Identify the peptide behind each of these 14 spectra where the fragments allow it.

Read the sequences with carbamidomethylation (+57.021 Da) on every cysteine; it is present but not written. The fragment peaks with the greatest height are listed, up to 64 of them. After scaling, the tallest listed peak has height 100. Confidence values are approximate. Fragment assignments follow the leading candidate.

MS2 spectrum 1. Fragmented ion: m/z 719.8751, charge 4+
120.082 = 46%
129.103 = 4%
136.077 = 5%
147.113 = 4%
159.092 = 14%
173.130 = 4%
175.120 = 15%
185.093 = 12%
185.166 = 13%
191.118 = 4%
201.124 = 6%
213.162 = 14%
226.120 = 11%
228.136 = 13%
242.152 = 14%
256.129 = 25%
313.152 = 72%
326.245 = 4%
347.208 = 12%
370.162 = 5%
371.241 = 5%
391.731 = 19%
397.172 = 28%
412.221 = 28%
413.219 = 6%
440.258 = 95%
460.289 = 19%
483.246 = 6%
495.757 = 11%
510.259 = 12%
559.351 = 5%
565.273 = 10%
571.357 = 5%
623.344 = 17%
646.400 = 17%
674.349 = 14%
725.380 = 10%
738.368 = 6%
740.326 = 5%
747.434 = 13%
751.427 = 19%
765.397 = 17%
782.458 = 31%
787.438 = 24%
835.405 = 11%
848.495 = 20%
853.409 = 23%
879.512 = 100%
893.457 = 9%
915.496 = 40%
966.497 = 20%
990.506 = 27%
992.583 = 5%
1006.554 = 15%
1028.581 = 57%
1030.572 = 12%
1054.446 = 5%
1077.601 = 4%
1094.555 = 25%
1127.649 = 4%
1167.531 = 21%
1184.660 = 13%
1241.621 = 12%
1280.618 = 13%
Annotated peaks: 175.120 is y1 +R | 347.208 is y3 +TA | 460.289 is y4 +L | 559.351 is y5 +V | 646.400 is y6 +S | 747.434 is y7 +T | 848.495 is y8 +T | 1006.554 is y10 +SA | 1077.601 is y11 +A | 725.380 is y15^2 | 185.093 is b2 +[+42.0106]-AA | 740.326 is b7 | 853.409 is b8 +I | 966.497 is b9 +L | 1094.555 is b10 +Q | 1241.621 is b11 +F | 835.405 is b8-18 | 120.082 is immonium F
Top candidate: [+42.0106]-AATSEHTILQFVSPSSTASATTSVLTAR (0.99)
Modifications: acetylation on the N-terminus | Chemical formula: C123H202N34O45 | Monoisotopic mass: 2875.4563 Da | Bonds covered: 16 of 27 | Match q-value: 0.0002

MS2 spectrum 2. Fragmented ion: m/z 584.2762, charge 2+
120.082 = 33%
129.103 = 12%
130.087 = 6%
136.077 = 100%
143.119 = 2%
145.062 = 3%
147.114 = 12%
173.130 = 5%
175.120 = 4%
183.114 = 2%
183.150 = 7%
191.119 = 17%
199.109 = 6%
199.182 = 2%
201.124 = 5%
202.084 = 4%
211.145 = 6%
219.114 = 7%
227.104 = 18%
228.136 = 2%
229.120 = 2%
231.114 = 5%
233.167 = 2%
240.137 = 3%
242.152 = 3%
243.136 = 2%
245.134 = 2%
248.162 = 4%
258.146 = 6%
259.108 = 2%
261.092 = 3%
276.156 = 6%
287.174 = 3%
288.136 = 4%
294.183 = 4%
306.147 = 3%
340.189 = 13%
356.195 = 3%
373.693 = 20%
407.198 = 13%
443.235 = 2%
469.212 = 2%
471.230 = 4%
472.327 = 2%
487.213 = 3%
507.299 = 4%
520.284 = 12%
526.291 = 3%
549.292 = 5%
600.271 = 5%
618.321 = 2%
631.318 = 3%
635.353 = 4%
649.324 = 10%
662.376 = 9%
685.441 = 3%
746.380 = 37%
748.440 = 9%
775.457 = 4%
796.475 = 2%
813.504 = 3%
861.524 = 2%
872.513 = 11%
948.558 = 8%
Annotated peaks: 147.114 is y1 +K | 276.156 is y2 +E | 407.198 is y3 +M | 520.284 is y4 +I | 649.324 is y5 +E | 746.380 is y6 +P | 373.693 is y6^2 | 259.108 is b2 +[-17.0265]-QF | 129.103 is y1-18 | 130.087 is y1-17 | 258.146 is y2-18 | 631.318 is y5-18 | 231.114 is a2 | 199.109 is int. PE-28 | 227.104 is int. PE | 243.136 is int. EI | 245.134 is int. IM | 261.092 is int. ME | 340.189 is int. PEI | 471.230 is int. PEIM | 600.271 is int. PEIME | 120.082 is immonium F | 136.077 is immonium Y
Top candidate: [-17.0265]-QFYPEIMEK (0.99)
Modifications: cyclisation to pyroglutamate on the N-terminus | Chemical formula: C55H78N10O16S | Monoisotopic mass: 1166.5318 Da | Bonds covered: 7 of 8 | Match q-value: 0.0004

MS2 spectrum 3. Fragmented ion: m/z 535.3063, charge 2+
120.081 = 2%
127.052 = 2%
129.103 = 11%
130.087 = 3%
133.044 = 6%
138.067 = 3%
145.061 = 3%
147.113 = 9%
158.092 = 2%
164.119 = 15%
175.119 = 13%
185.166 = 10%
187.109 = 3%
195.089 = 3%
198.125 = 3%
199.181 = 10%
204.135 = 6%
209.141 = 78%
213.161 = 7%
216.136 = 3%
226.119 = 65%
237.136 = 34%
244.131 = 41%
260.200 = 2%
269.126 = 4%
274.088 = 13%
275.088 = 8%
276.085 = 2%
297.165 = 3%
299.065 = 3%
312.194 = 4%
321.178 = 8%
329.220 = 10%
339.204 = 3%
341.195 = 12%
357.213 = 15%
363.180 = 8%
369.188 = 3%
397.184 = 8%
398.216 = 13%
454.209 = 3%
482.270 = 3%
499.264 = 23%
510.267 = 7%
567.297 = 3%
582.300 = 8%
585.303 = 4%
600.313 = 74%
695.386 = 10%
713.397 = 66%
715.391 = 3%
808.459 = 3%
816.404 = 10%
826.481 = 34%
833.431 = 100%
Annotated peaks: 147.113 is y1 +K | 204.135 is y2 +G | 341.195 is y3 +H | 398.216 is y4 +G | 499.264 is y5 +T | 600.313 is y6 +T | 713.397 is y7 +I | 826.481 is y8 +L | 145.061 is b2 +GS | 244.131 is b3 +V | 357.213 is b4 +L | 129.103 is y1-18 | 130.087 is y1-17 | 187.109 is y2-17 | 582.300 is y6-18 | 695.386 is y7-18 | 127.052 is b2-18 | 226.119 is b3-18 | 339.204 is b4-18 | 216.136 is a3 | 329.220 is a4 | 185.166 is int. VL-28 | 195.089 is int. GH | 213.161 is int. VL | 397.184 is int. TTGH
Top candidate: GSVLITTGHGK (0.99)
Modifications: none | Chemical formula: C46H80N14O15 | Monoisotopic mass: 1068.5928 Da | Bonds covered: 9 of 10 | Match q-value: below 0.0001

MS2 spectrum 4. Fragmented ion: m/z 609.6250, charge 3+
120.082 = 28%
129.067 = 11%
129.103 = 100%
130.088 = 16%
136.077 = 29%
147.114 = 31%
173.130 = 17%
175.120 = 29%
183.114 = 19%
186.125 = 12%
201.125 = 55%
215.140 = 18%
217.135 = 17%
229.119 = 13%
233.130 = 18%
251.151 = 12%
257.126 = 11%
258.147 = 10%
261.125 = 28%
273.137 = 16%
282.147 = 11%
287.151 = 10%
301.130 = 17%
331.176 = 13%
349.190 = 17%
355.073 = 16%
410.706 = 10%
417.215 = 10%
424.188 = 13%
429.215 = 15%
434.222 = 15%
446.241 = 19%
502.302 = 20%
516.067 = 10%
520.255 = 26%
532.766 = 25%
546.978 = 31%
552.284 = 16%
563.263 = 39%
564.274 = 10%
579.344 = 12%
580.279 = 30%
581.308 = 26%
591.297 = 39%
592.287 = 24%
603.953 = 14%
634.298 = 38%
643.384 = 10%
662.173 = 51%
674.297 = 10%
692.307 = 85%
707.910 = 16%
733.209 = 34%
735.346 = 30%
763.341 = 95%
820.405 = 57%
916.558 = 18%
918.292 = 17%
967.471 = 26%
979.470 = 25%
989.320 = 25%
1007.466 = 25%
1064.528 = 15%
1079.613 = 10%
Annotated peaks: 175.120 is y1 +R | 434.222 is y3 +MQ | 563.263 is y4 +E | 692.307 is y5 +E | 820.405 is y6 +K | 410.706 is y6^2 | 967.471 is y7 +F | 1064.528 is y8 +P | 532.766 is y8^2 | 520.255 is b4 | 634.298 is b5 +N | 763.341 is b6 +E | 1007.466 is b8 +PF | 674.297 is y5-18 | 287.151 is b2-17 | 735.346 is a6 | 979.470 is a8 | 603.953 is prec-17^3 | 120.082 is immonium F
Top candidate: FRTDNEPFKEEMQR (0.99)
Modifications: none | Chemical formula: C78H119N23O26S | Monoisotopic mass: 1825.8417 Da | Bonds covered: 9 of 13 | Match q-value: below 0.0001

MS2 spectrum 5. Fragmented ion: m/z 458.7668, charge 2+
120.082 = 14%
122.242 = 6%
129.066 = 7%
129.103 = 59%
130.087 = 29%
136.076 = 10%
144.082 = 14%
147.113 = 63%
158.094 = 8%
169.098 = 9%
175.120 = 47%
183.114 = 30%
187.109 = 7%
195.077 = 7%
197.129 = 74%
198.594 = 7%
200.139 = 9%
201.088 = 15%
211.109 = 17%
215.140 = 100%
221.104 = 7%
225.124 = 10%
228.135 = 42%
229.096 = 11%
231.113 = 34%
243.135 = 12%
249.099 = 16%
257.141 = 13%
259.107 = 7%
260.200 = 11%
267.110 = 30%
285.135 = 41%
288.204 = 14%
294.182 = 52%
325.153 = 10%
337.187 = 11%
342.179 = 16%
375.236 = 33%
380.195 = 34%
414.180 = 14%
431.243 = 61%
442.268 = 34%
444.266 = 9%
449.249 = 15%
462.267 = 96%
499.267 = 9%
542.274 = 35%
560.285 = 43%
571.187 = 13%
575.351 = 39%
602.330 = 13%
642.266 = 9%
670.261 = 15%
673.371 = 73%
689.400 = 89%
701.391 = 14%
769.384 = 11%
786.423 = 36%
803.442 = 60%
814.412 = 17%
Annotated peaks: 175.120 is y1 +R | 375.236 is y3 +LS | 462.267 is y4 +S | 575.351 is y5 +L | 689.400 is y6 +N | 803.442 is y7 +N | 228.135 is b2 +LN | 342.179 is b3 +N | 158.094 is y1-17 | 786.423 is y7-17 | 211.109 is b2-17 | 325.153 is b3-17 | 200.139 is a2
Top candidate: LNNLSLSR (0.99)
Modifications: none | Chemical formula: C38H69N13O13 | Monoisotopic mass: 915.5138 Da | Bonds covered: 6 of 7 | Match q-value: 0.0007

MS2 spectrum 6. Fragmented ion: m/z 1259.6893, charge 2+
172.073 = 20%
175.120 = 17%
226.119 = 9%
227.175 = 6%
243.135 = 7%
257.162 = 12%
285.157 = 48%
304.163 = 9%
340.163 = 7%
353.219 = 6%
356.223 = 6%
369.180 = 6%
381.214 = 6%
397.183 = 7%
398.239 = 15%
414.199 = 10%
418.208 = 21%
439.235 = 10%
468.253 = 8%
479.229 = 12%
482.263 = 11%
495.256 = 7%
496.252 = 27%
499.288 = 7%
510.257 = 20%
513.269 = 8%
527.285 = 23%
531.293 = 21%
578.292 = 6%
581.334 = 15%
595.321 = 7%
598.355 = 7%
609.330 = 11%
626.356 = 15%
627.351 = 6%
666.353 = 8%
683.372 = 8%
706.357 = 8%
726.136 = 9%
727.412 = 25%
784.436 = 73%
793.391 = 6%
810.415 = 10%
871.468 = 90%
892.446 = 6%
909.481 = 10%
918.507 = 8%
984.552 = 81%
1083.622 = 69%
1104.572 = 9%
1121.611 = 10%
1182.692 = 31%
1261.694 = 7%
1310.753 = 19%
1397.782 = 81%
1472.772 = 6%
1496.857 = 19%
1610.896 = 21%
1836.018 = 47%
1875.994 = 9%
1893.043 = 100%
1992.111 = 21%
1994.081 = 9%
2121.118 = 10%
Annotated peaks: 175.120 is y1 +R | 304.163 is y2 +E | 418.208 is y3 +N | 531.293 is y4 +L | 727.412 is y6 +PV | 784.436 is y7 +G | 871.468 is y8 +S | 984.552 is y9 +L | 1083.622 is y10 +V | 1182.692 is y11 +V | 1310.753 is y12 +Q | 1397.782 is y13 +S | 1496.857 is y14 +V | 1610.896 is y15 +N | 1836.018 is y17 +PQ | 918.507 is y17^2 | 1893.043 is y18 +G | 1992.111 is y19 +V | 172.073 is b2 +GN | 285.157 is b3 +I | 398.239 is b4 +L | 527.285 is b5 +E | 626.356 is b6 +V | 683.372 is b7 +G | 1121.611 is b11 | 1875.994 is y18-17 | 381.214 is b4-17 | 510.257 is b5-17 | 609.330 is b6-17 | 666.353 is b7-17 | 1104.572 is b11-17 | 257.162 is a3 | 499.288 is a5 | 598.355 is a6 | 226.119 is int. PQ | 227.175 is int. IL | 243.135 is int. LE | 340.163 is int. PQN | 356.223 is int. ILE | 397.183 is int. GPQN | 439.235 is int. PQNV
Top candidate: GNILEVGPQNVSQVVLSGPVLNER (0.99)
Modifications: none | Chemical formula: C109H184N32O36 | Monoisotopic mass: 2517.3551 Da | Bonds covered: 20 of 23 | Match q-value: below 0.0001

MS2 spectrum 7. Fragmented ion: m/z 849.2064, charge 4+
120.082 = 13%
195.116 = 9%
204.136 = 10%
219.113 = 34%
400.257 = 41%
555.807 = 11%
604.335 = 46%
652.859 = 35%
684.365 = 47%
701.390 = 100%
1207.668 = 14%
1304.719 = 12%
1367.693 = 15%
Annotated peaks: 1207.668 is y9 | 604.335 is y9^2 | 1304.719 is y10 +P | 652.859 is y10^2 | 701.390 is y11^2 +P | 219.113 is b2 +FA | 120.082 is immonium F
Top candidate: FAEQIAYAVIYKVNHSASPPYFM[+15.9949]IVILHR (0.60) / anything else (0.40)

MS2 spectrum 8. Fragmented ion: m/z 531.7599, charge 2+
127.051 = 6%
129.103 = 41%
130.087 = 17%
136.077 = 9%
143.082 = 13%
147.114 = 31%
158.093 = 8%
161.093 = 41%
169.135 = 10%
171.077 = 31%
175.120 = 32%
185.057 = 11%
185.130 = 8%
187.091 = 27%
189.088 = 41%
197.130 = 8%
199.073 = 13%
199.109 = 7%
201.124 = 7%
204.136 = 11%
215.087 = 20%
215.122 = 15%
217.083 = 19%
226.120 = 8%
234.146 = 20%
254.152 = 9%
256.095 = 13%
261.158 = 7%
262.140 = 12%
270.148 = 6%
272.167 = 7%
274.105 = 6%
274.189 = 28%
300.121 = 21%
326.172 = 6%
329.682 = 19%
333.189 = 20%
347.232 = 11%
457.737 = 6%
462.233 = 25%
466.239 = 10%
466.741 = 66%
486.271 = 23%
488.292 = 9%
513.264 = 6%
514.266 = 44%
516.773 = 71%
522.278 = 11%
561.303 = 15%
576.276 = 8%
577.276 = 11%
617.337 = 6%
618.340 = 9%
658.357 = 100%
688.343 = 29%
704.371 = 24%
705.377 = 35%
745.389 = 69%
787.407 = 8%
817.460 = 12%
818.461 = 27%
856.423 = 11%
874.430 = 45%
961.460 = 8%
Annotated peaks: 175.120 is y1 +R | 333.189 is y3 +AS | 462.233 is y4 +E | 561.303 is y5 +V | 658.357 is y6 +P | 329.682 is y6^2 | 745.389 is y7 +S | 874.430 is y8 +E | 961.460 is y9 +S | 189.088 is b2 +TS | 158.093 is y1-17 | 856.423 is y8-18 | 171.077 is b2-18 | 300.121 is b3-18 | 161.093 is a2 | 326.172 is int. PVE
Top candidate: TSESPVEASR (0.99)
Modifications: none | Chemical formula: C42H71N13O19 | Monoisotopic mass: 1061.4989 Da | Bonds covered: 8 of 9 | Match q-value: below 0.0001

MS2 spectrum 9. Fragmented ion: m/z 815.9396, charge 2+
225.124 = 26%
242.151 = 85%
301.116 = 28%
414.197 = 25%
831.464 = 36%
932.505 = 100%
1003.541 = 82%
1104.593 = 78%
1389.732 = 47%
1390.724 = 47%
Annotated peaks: 831.464 is y8 | 932.505 is y9 +T | 1003.541 is y10 +A | 1104.593 is y11 +T | 1389.732 is y14 +GDL | 242.151 is b2 +IQ | 414.197 is b4 +GD | 225.124 is b2-17 | 301.116 is int. QGD | 1390.724 is y14 isotope
Top candidate: IQGDLTATGNIAETVK (0.90)
Modifications: none | Chemical formula: C69H119N19O26 | Monoisotopic mass: 1629.8574 Da | Bonds covered: 6 of 15 | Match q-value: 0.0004

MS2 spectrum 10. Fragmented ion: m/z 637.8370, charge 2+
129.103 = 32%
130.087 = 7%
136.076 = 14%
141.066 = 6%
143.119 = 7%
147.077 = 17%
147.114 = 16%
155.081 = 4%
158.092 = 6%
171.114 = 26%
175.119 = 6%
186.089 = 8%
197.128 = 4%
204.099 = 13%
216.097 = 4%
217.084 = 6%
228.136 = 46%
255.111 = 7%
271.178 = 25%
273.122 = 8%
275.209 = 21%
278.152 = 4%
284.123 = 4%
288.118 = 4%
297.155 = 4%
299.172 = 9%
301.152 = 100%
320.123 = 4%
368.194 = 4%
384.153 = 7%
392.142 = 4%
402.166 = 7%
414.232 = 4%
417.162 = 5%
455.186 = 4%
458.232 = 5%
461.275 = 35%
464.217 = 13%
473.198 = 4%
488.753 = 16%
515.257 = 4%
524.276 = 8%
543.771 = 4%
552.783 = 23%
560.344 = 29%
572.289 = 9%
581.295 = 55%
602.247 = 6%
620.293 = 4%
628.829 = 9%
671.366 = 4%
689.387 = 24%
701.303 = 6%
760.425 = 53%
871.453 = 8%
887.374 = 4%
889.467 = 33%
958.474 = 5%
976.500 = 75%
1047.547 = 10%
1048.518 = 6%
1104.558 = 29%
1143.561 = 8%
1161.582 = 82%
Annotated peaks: 147.114 is y1 +K | 275.209 is y2 +K | 461.275 is y4 +GE | 560.344 is y5 +V | 689.387 is y6 +E | 760.425 is y7 +A | 889.467 is y8 +E | 976.500 is y9 +S | 488.753 is y9^2 | 1047.547 is y10 +A | 524.276 is y10^2 | 1104.558 is y11 +G | 552.783 is y11^2 | 1161.582 is y12 +G | 581.295 is y12^2 | 171.114 is b2 +IG | 228.136 is b3 +G | 299.172 is b4 +A | 129.103 is y1-18 | 130.087 is y1-17 | 871.453 is y8-18 | 1143.561 is y12-18 | 572.289 is y12-18^2 | 368.194 is b5-18 | 143.119 is a2 | 271.178 is a4 | 628.829 is prec-18^2 | 186.089 is int. GGA | 216.097 is int. GAS | 217.084 is int. SE | 273.122 is int. GGAS | 417.162 is int. SEAE
Top candidate: IGGASEAEVGEKK (0.99)
Modifications: none | Chemical formula: C53H91N15O21 | Monoisotopic mass: 1273.6514 Da | Bonds covered: 11 of 12 | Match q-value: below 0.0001

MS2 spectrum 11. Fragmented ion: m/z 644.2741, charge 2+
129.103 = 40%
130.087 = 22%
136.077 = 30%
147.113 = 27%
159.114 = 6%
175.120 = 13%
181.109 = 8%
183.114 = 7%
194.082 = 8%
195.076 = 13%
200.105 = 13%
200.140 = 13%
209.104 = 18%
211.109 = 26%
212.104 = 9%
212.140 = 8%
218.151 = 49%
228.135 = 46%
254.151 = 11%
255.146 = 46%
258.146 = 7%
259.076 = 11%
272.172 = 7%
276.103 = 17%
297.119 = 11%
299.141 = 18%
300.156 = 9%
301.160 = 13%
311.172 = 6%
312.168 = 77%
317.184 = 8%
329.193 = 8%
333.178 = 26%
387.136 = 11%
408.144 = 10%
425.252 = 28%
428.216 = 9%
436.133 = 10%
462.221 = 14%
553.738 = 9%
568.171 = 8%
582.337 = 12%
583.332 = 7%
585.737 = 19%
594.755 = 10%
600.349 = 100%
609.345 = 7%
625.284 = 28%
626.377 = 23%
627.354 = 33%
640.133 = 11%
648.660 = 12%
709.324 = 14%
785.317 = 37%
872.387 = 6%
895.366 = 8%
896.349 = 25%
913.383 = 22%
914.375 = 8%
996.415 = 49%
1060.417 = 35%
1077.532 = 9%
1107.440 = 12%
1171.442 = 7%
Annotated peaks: 147.113 is y1 +K | 218.151 is y2 +A | 333.178 is y3 +D | 462.221 is y4 +E | 625.284 is y5 +Y | 785.317 is y6 +C | 913.383 is y7 +Q | 1060.417 is y8 +M[+15.9949] | 228.135 is b2 +VQ | 129.103 is y1-18 | 130.087 is y1-17 | 895.366 is y7-18 | 896.349 is y7-17 | 996.415 is y8-64 | 1171.442 is y9-17 | 585.737 is y9-18^2 | 211.109 is b2-17 | 311.172 is b3-64 | 200.140 is a2 | 408.144 is int. YED | 436.133 is int. M[+15.9949]QC | 568.171 is int. CYED | 136.077 is immonium Y
Top candidate: VQM[+15.9949]QCYEDAK (0.99)
Modifications: oxidation on M3 | Chemical formula: C52H82N14O20S2 | Monoisotopic mass: 1286.5271 Da | Bonds covered: 8 of 9 | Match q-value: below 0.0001

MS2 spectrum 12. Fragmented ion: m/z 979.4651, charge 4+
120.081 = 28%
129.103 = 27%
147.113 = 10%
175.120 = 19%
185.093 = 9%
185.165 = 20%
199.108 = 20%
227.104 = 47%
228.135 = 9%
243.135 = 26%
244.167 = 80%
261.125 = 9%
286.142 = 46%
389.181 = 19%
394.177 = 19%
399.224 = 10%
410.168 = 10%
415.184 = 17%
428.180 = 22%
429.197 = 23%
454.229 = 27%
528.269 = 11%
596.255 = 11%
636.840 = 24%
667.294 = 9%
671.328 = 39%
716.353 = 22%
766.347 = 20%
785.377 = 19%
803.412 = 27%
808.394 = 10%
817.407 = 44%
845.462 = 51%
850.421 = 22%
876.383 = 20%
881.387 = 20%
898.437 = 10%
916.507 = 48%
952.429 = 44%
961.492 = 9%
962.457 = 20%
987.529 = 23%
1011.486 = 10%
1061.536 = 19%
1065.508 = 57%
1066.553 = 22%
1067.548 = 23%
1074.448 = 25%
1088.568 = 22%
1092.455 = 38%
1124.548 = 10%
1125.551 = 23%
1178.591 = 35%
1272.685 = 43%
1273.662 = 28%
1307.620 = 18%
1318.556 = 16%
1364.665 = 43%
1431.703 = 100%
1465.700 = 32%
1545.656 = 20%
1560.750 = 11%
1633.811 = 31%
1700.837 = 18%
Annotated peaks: 147.113 is y1 +K | 244.167 is y2 +P | 803.412 is y7 | 916.507 is y8 +L | 987.529 is y9 +A | 1088.568 is y10 +T | 1272.685 is y12 +PS | 636.840 is y12^2 | 850.421 is y16^2 | 243.135 is b2 +IE | 876.383 is b8 | 1092.455 is b10 +SE | 1318.556 is b12 +PE | 1545.656 is b14 +LN | 129.103 is y1-18 | 1074.448 is b10-18 | 286.142 is int. PST | 428.180 is int. PESN | 429.197 is int. PTTE | 454.229 is int. PELN | 671.328 is int. PTTELE
Top candidate: IETNAM[+15.9949]AESEPELNPTTELEPESNPSTALETESIPK (0.90)
Modifications: oxidation on M6 | Chemical formula: C164H264N40O68S | Monoisotopic mass: 3913.8150 Da | Bonds covered: 13 of 35 | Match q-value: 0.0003

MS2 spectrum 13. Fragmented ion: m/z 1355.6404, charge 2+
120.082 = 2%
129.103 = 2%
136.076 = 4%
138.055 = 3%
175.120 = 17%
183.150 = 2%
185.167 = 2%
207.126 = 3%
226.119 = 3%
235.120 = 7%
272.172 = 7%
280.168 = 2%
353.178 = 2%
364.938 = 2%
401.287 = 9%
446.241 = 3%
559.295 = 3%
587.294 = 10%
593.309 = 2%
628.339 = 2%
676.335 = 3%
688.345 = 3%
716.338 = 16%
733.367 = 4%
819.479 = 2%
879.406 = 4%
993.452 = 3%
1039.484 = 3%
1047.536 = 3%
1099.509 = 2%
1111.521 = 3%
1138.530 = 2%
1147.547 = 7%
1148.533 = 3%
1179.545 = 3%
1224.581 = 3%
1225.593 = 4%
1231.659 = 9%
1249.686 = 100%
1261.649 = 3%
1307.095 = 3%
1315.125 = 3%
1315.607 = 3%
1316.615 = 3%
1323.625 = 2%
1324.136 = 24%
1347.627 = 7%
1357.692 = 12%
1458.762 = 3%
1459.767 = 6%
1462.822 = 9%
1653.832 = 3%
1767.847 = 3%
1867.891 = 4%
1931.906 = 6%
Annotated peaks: 175.120 is y1 +R | 446.241 is y4 +GVD | 593.309 is y5 +F | 1111.521 is y10 | 1224.581 is y11 +L | 1179.545 is y21^2 | 353.178 is b3 +[-17.0265]-QLQ | 587.294 is b5 +PH | 716.338 is b6 +E | 879.406 is b7 +Y | 993.452 is b8 +N | 733.367 is y7-64 | 1261.649 is y12-64 | 1653.832 is y16-64 | 1147.547 is y21-64^2 | 688.345 is a6 | 120.082 is immonium F | 136.076 is immonium Y | 1225.593 is y11 isotope
Top candidate: [-17.0265]-QLQPHEYNSGTFTLSNLGM[+15.9949]FGVDR (0.90)
Modifications: cyclisation to pyroglutamate on the N-terminus and oxidation on M19 | Chemical formula: C119H176N32O39S | Monoisotopic mass: 2709.2493 Da | Bonds covered: 10 of 23 | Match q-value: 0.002

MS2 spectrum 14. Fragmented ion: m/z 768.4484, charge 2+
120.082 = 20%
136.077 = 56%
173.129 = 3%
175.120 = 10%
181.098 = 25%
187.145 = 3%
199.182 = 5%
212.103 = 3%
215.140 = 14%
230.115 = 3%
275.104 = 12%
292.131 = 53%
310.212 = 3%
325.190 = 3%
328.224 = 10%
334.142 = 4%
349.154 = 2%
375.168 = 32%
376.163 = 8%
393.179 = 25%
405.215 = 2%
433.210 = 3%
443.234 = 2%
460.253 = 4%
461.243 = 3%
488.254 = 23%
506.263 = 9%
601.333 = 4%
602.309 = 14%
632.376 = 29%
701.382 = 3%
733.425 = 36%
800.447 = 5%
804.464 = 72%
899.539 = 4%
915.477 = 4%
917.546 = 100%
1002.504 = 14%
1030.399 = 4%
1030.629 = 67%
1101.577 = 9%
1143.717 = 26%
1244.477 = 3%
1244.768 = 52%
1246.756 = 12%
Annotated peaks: 175.120 is y1 +R | 632.376 is y6 | 733.425 is y7 +T | 804.464 is y8 +A | 917.546 is y9 +I | 1030.629 is y10 +I | 1143.717 is y11 +L | 1244.768 is y12 +T | 292.131 is b2 +YQ | 393.179 is b3 +T | 506.263 is b4 +L | 899.539 is y9-18 | 275.104 is b2-17 | 375.168 is b3-18 | 488.254 is b4-18 | 601.333 is b5-18 | 187.145 is int. TL-28 | 212.103 is int. QT-18 | 215.140 is int. TL | 230.115 is int. QT | 310.212 is int. TLI-18 | 328.224 is int. TLI | 136.077 is immonium Y
Top candidate: YQTLIIATGSTVLR (0.99)
Modifications: none | Chemical formula: C69H118N18O21 | Monoisotopic mass: 1534.8719 Da | Bonds covered: 8 of 13 | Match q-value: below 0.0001

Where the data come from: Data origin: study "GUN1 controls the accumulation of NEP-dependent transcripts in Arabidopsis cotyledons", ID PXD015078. Sample organism: Arabidopsis thaliana. The protein sample was treated with trypsin for digestion. MS used: Q Exactive.